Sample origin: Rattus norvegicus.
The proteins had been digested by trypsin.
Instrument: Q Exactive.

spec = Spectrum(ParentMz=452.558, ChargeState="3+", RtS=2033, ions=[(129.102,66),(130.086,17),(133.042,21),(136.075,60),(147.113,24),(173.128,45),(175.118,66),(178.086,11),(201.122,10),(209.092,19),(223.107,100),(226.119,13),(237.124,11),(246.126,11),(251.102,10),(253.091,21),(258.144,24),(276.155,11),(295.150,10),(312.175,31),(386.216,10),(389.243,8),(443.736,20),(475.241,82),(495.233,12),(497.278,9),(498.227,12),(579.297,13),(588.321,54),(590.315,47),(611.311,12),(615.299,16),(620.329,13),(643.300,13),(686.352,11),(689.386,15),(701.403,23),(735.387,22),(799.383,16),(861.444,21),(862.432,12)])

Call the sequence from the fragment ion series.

Precursor at m/z 452.558 and 3+, hence neutral mass 1354.652 Da.

From a start of water plus a proton (19.018), the y ions read from the C-terminal end:
y1 175.118: +156.100 = R
y2 312.175: +137.057 = H
y3 475.241: +163.066 = Y
y4 588.321: +113.080 = L/I
y5 701.403: +113.082 = L/I
y6 861.444: +160.041 = C(+57.02)
Subtracting the last y ion from MH+: 494.22 = residues not identified by this step

Together the steps give {494.22}C(+57.02)LLYHR, with each open stretch written as its mass. L = Leu or Ile.

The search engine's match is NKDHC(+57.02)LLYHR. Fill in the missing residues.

494.22 Da is NKDH, whose residues add up to 494.224.
Whole peptide: calculated 1354.656 Da, measured 1354.652.

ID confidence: near certain
Annotation: imm. C(cam) 133.042, imm. Y 136.075, y1 175.118, b2-NH3 226.119, y2-NH3 295.150, y2 312.175, y3 475.241, b4 495.233, y4 588.321, y5 701.403, y6 861.444